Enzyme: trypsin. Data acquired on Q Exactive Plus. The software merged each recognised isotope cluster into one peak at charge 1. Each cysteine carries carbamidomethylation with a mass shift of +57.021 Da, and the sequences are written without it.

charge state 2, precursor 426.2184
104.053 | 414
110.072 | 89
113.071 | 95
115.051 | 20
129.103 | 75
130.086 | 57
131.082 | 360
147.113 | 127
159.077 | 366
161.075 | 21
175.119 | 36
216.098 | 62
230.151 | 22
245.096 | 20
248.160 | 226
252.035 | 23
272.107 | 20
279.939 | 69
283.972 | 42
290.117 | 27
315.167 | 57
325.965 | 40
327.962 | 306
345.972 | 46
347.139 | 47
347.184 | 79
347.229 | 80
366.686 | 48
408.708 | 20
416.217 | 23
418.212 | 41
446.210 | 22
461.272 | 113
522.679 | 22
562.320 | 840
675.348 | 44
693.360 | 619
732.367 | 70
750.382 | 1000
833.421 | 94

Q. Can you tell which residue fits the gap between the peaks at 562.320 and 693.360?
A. Between the peaks lies a gap of 131.040, matching methionine (M), for which the residue mass is 131.040.

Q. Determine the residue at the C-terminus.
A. Lysine [K].

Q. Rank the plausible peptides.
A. TGMTNVTK
Reliability: almost certain, 99%

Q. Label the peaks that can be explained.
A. 750.382 [y7]; 562.320 [y5]; 693.360 [y6]; 104.053 [M immonium]; 159.077 [b2]; 131.082 [a2]; 248.160 [y2]; 147.113 [y1]; 461.272 [y4]; 347.229 [y3]; 347.184 [y6++]; 129.103 [y1-H2O]; 732.367 [y7-H2O]; 216.098 [int. TN]; 315.167 [int. TNV]; 130.086 [y1-NH3]; 366.686 [y7-H2O++]; 347.139 [int. MTN]; 675.348 [y6-H2O]; 290.117 [b3]; 416.217 [int. TNVT]; 230.151 [y2-H2O]; 446.210 [int. MTNV]; 272.107 [b3-H2O]

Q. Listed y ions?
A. y1, y2, y3, y4, y5, y6 and y7.

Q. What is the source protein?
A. Chemotaxis protein CheW (cheW, P0A966), residues 2 to 9.